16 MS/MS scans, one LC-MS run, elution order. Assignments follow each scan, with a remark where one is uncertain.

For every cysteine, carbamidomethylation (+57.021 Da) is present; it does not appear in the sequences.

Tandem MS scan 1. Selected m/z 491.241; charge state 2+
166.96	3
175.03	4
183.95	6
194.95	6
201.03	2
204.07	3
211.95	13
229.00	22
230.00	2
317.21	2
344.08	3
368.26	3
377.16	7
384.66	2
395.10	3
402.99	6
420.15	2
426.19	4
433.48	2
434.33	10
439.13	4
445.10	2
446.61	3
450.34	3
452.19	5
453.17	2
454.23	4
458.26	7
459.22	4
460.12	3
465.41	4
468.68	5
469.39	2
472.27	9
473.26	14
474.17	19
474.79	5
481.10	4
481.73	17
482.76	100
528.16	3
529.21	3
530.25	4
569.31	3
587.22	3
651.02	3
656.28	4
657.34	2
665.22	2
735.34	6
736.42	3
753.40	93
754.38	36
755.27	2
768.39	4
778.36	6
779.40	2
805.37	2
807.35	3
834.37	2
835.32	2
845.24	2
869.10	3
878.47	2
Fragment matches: [(753.40, "y7"), (754.38, "y7 isotope"), (229.00, "b2"), (211.95, "b2-NH3"), (434.33, "y8^2+"), (735.34, "y7-H2O"), (778.36, "b7"), (454.23, "y4"), (656.28, "y6"), (569.31, "y5"), (528.16, "b5"), (204.07, "y2"), (395.10, "b4-H2O"), (201.03, "a2"), (665.22, "b6"), (779.40, "b7 isotope"), (835.32, "b8"), (317.21, "y3"), (657.34, "y6 isotope")]
Suggested sequence: NNPSDHIGK
Reliability: 99%

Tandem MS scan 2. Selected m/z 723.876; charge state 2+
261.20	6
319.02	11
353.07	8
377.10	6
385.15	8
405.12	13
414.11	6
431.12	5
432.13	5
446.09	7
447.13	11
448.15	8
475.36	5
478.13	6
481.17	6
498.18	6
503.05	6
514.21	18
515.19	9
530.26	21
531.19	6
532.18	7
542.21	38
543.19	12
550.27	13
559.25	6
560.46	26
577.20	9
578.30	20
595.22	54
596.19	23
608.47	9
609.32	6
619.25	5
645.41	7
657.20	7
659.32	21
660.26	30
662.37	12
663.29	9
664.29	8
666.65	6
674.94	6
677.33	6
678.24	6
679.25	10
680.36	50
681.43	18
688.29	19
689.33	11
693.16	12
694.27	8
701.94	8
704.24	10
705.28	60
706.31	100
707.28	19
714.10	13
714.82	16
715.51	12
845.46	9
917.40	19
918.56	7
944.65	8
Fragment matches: [(680.36, "y13^2+"), (530.26, "y5"), (917.40, "b9"), (714.82, "precursor-H2O^2+"), (845.46, "y8"), (944.65, "y9"), (918.56, "b9 isotope"), (645.41, "y6"), (531.19, "y5 isotope"), (503.05, "b5")]
Suggested sequence: SKDGDVSIDPTGKK
Reliability: 65%

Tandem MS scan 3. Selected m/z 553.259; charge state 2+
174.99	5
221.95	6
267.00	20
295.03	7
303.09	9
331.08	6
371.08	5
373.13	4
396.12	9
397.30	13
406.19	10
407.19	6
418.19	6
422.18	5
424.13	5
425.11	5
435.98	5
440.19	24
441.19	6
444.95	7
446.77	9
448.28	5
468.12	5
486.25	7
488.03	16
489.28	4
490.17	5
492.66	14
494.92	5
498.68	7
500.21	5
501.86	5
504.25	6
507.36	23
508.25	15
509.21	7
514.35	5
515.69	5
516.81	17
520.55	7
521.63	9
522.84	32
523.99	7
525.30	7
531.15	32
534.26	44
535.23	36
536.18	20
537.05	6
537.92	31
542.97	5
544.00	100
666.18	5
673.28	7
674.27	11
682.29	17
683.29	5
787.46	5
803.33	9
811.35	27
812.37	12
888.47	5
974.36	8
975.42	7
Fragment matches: [(544.00, "precursor-H2O^2+"), (811.35, "y6"), (440.19, "y3"), (267.00, "a2"), (682.29, "y5"), (488.03, "y7^2+"), (397.30, "y6-H2O^2+"), (812.37, "y6 isotope"), (406.19, "b3-H2O or y6^2+"), (396.12, "a3"), (803.33, "b6"), (303.09, "y2"), (974.36, "y7"), (295.03, "b2"), (441.19, "y3 isotope"), (174.99, "y1"), (424.13, "b3"), (683.29, "y5 isotope"), (666.18, "b5"), (422.18, "y3-H2O")]
Suggested sequence: MYEEIHQR
Reliability: 85%

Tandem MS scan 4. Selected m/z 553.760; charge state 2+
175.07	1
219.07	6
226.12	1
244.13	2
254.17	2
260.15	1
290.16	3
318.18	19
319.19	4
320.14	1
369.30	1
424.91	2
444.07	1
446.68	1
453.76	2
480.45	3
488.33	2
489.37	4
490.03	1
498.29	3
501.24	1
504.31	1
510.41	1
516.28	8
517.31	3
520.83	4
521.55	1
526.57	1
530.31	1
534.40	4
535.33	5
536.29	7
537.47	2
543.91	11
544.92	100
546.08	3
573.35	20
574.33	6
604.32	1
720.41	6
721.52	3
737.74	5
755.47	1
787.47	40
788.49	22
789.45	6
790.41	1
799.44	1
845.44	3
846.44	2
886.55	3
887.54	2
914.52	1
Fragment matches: [(544.92, "precursor-H2O^2+"), (573.35, "y5"), (516.28, "b4-H2O"), (720.41, "y6"), (574.33, "y5 isotope"), (534.40, "b4"), (489.37, "y8^2+"), (290.16, "y2"), (721.52, "y6 isotope")]
Suggested sequence: EEKFPGEDR
Reliability: 95%

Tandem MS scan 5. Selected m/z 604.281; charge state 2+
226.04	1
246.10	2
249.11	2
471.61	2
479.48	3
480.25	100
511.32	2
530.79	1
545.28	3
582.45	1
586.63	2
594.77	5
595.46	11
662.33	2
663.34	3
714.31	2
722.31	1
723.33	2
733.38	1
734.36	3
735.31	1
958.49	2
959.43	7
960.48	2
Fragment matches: none made
Suggested sequence: not identified

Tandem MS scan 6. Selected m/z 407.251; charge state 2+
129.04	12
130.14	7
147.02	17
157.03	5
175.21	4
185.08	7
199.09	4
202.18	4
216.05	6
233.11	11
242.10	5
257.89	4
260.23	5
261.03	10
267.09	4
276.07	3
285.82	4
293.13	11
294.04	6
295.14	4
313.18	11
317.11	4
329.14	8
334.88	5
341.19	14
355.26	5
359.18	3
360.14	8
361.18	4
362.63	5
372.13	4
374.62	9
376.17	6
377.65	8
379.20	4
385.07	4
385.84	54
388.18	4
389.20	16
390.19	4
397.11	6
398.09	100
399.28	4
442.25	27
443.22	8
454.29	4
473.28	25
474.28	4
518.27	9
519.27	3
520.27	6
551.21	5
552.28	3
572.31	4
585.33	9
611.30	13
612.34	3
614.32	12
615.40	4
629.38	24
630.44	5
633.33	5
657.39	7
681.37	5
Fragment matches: [(398.09, "precursor-H2O^2+"), (473.28, "y4"), (629.38, "y6"), (341.19, "b4"), (611.30, "y6-H2O or a7"), (313.18, "a4"), (360.14, "y3"), (185.08, "b2"), (242.10, "b3"), (630.44, "y6 isotope"), (454.29, "b5"), (572.31, "y5"), (474.28, "y4 isotope"), (175.21, "y1")]
Suggested sequence: IAGVIANR
Reliability: 80%

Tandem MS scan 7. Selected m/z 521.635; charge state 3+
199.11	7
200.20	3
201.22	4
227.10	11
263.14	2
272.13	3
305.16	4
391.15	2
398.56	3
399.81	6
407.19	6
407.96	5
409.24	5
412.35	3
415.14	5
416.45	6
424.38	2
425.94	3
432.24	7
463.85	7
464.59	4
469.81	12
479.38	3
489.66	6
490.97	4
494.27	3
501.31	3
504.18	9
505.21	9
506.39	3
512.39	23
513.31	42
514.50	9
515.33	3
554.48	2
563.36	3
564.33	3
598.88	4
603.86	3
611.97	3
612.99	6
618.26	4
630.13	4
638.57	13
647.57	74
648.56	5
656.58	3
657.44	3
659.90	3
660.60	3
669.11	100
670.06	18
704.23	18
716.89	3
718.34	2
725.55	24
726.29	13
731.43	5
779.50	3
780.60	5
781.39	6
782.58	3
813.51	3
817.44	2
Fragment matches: none made
Suggested sequence: no reliable match

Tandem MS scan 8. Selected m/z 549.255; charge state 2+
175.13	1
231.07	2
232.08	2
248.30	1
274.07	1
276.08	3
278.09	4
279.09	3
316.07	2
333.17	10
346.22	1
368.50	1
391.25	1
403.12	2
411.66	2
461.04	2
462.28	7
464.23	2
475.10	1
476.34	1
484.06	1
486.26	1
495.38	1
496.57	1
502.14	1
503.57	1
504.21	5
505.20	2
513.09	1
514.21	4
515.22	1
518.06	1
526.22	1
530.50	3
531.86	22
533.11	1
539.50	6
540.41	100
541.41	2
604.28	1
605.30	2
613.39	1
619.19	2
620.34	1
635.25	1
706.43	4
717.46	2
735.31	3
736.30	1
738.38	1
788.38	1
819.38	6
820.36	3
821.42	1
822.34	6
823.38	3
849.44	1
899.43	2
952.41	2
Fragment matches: [(540.41, "precursor-H2O^2+"), (333.17, "y3"), (462.28, "y4"), (822.34, "y7"), (735.31, "y6"), (276.08, "b2"), (823.38, "y7 isotope"), (411.66, "y7^2+"), (736.30, "y6 isotope")]
Suggested sequence: QFSWSETGR
Reliability: 85%

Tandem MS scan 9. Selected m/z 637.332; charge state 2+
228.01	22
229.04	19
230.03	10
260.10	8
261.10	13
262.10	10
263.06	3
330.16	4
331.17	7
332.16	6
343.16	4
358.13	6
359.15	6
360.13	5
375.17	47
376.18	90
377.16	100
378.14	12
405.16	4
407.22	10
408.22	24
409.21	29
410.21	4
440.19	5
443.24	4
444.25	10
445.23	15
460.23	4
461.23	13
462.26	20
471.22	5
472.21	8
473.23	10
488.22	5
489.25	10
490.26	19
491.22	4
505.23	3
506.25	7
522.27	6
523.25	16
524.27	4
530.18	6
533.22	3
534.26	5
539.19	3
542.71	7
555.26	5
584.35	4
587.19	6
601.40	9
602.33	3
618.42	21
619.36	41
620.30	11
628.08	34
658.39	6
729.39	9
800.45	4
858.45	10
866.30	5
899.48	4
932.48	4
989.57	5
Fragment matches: [(628.08, "precursor-H2O^2+"), (261.10, "y2"), (858.45, "y8"), (473.23, "y4"), (729.39, "y7"), (587.19, "y5"), (658.39, "y6"), (989.57, "y9"), (343.16, "y3-NH3")]
Suggested sequence: LGNMEAANLVNK
Reliability: 90%

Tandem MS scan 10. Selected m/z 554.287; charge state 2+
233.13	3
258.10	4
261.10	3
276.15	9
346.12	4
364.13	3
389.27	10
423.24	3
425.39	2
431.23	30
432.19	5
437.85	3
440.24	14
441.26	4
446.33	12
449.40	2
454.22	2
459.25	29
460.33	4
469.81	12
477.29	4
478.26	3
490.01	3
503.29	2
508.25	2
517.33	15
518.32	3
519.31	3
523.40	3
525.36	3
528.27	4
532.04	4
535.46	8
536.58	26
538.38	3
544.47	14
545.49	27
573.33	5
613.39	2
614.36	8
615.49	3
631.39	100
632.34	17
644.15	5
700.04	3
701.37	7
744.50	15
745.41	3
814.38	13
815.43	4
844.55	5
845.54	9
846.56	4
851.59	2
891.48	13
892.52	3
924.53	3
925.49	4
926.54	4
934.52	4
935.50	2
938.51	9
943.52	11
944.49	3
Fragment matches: [(631.39, "y5"), (459.25, "b4-H2O"), (545.49, "precursor-H2O^2+"), (632.34, "y5 isotope"), (517.33, "y4"), (744.50, "y6"), (814.38, "b7-H2O"), (891.48, "y7"), (446.33, "y7^2+"), (943.52, "b8-H2O"), (389.27, "y3"), (276.15, "y2"), (614.36, "y5-NH3"), (701.37, "b6-H2O"), (573.33, "b5-H2O"), (346.12, "b3-H2O"), (460.33, "b4-H2O isotope"), (477.29, "b4"), (745.41, "y6 isotope"), (518.32, "y4 isotope"), (364.13, "b3"), (892.52, "y7 isotope"), (615.49, "y5-NH3 isotope"), (613.39, "y5-H2O")]
Suggested sequence: ESFINQIEK
Reliability: 99%

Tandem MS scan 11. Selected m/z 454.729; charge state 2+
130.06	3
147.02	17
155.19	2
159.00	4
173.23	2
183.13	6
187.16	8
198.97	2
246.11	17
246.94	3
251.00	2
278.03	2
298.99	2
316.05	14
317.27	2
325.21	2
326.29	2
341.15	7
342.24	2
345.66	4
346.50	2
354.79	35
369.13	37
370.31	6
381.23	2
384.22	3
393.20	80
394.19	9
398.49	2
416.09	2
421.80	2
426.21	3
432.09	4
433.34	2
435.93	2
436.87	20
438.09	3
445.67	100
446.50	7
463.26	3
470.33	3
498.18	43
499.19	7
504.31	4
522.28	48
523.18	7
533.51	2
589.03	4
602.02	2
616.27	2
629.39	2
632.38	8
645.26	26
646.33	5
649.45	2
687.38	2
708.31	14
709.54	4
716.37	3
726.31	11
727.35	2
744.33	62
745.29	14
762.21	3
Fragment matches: [(445.67, "precursor-H2O^2+"), (393.20, "y3"), (744.33, "b6-H2O"), (522.28, "y4"), (498.18, "b4-H2O"), (369.13, "b3-H2O"), (354.79, "y5^2+"), (645.26, "b5-H2O"), (246.11, "y2"), (147.02, "y1"), (745.29, "b6-H2O isotope"), (708.31, "y5"), (394.19, "y3 isotope"), (499.19, "b4-H2O isotope"), (523.18, "y4 isotope"), (370.31, "b3-H2O isotope"), (183.13, "b2-H2O"), (646.33, "b5-H2O isotope"), (504.31, "y4-H2O"), (159.00, "W immonium"), (762.21, "b6"), (130.06, "y1-NH3")]
Suggested sequence: EAWEFVK
Reliability: 95%

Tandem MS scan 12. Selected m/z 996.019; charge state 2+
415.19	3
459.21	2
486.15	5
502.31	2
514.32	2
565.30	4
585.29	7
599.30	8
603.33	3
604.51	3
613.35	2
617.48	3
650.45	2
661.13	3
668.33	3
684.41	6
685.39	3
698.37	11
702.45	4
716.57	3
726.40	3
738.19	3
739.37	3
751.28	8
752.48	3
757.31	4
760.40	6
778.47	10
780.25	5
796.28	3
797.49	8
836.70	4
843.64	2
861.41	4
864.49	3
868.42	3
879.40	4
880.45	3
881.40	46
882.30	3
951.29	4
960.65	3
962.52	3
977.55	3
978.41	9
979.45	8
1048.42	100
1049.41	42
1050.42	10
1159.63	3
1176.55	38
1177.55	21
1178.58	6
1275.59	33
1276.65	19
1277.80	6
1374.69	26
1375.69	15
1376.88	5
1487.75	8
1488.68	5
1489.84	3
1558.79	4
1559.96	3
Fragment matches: [(1048.42, "y9"), (1049.41, "y9 isotope"), (1176.55, "y10"), (1275.59, "y11"), (1374.69, "y12"), (1177.55, "y10 isotope"), (1276.65, "y11 isotope"), (1375.69, "y12 isotope"), (698.37, "b7-H2O"), (599.30, "b6-H2O"), (751.28, "y6"), (1487.75, "y13"), (797.49, "b8-H2O"), (1488.68, "y13 isotope"), (1558.79, "y14"), (951.29, "y8"), (565.30, "y4"), (1559.96, "y14 isotope"), (716.57, "b7"), (415.19, "b4-H2O"), (617.48, "b6")]
Suggested sequence: FATIAIVVKPAEGETCER
Reliability: 99%

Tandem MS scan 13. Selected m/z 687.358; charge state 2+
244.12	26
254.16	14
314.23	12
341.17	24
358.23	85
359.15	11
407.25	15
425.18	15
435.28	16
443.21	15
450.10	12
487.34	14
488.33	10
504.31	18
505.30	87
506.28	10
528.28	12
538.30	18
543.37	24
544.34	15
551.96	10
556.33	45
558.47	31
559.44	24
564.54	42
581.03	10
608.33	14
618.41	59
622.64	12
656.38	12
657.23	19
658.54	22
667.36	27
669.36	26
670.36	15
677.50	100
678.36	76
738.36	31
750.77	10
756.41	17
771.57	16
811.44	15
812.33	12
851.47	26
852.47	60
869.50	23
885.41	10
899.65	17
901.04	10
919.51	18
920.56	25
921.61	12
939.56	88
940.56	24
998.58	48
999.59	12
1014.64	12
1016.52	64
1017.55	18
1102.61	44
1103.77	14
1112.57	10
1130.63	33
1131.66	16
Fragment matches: [(939.56, "y8"), (505.30, "y4"), (358.23, "y3"), (1016.52, "b9"), (852.47, "y7"), (618.41, "y5"), (998.58, "b9-H2O"), (1102.61, "y9"), (1130.63, "b10"), (738.36, "b7-H2O"), (667.36, "b6-H2O"), (244.12, "y2 or a3"), (851.47, "b8-H2O"), (341.17, "y3-NH3"), (940.56, "y8 isotope"), (869.50, "b8"), (504.31, "b5-H2O"), (1017.55, "b9 isotope"), (756.41, "b7"), (1131.66, "b10 isotope"), (435.28, "b4"), (407.25, "a4"), (254.16, "b3-H2O"), (1103.77, "y9 isotope"), (608.33, "y10^2+"), (487.34, "y4-H2O"), (999.59, "b9-H2O isotope"), (359.15, "y3 isotope"), (1112.57, "b10-H2O"), (506.28, "y4 isotope"), (551.96, "y9^2+")]
Suggested sequence: GTLYSYALFNPK
Reliability: 99%

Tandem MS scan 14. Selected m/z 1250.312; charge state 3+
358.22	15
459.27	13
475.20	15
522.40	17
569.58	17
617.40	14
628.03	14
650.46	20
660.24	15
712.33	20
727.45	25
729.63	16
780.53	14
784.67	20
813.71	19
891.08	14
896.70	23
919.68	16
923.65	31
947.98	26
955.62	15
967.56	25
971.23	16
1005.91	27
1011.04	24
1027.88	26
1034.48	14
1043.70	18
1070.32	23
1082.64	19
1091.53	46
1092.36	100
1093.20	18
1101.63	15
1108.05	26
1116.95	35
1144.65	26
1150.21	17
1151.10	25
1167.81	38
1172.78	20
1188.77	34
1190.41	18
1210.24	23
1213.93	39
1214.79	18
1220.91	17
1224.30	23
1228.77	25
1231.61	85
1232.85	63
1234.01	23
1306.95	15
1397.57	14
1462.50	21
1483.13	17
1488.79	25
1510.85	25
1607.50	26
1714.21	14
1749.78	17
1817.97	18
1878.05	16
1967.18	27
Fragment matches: none made
Suggested sequence: not identified

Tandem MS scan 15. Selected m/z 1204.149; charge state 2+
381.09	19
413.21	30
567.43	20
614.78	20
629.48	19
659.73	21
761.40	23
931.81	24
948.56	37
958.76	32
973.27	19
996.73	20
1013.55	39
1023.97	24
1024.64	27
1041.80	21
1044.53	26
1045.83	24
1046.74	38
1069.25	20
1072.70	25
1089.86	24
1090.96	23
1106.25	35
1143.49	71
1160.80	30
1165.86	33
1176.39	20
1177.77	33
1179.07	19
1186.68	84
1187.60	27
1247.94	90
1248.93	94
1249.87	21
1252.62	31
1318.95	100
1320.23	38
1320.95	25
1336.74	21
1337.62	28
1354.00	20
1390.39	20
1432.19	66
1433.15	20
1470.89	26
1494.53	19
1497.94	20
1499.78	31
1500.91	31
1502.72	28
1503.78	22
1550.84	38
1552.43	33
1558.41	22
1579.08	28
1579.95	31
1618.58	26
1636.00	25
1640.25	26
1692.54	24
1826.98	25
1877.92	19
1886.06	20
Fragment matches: [(1318.95, "y14"), (1247.94, "y13"), (1432.19, "y15"), (1579.95, "y16 isotope"), (1160.80, "b11"), (1579.08, "y16"), (1636.00, "b16"), (1072.70, "b10-NH3"), (1089.86, "b10"), (1433.15, "y15 isotope"), (629.48, "b6")]
Suggested sequence: TPSIDDTVFIAPGAHIIGDVAIGK
Reliability: 70%

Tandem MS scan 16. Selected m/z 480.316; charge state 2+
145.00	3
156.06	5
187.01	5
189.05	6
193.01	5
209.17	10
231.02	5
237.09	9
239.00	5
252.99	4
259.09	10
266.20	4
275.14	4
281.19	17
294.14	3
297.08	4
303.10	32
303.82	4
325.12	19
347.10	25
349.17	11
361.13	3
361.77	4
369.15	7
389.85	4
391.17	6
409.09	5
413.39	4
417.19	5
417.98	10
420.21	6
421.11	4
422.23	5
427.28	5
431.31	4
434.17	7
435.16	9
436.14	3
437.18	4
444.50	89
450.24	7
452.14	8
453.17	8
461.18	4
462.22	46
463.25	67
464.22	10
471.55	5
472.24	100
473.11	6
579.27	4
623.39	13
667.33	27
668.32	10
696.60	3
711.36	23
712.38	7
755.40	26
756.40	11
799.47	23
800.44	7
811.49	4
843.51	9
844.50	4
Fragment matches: none made
Suggested sequence: unassigned

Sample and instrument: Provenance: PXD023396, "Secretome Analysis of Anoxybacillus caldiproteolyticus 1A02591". Organism(s): Thermaerobacillus caldiproteolyticus. Protease used: trypsin. MS/MS on LTQ Orbitrap Elite, fragmentation by CID. Fragment tolerance: 0.5 m/z.